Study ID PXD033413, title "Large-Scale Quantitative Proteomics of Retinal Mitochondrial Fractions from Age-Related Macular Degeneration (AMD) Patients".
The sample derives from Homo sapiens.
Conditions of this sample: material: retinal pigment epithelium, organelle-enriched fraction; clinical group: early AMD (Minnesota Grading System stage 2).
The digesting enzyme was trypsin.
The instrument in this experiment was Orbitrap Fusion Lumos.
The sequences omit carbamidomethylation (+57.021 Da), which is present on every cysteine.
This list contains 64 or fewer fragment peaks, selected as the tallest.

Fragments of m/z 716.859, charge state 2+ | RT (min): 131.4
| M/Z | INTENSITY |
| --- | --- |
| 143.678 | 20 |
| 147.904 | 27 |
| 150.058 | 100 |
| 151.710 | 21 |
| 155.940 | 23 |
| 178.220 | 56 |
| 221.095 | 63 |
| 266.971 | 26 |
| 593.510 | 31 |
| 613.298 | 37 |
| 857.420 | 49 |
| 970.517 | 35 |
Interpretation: AVAENQPFLIEAM, very likely, 90%
Formula: C64H101N15O20S | Calculated mass: 1431.7068 Da | Intensity explained: 58% | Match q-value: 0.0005 | Protein's organism: Homo sapiens | Neutral mass: 1431.703 Da | Specificity: one end was not made by the enzyme | Stretches of unproven order: A1-Q6, P7-F8, I10-E11
Peaks accounted for:
y1 150.058
y2 221.095
b6 613.298
b8 857.420
b9 970.517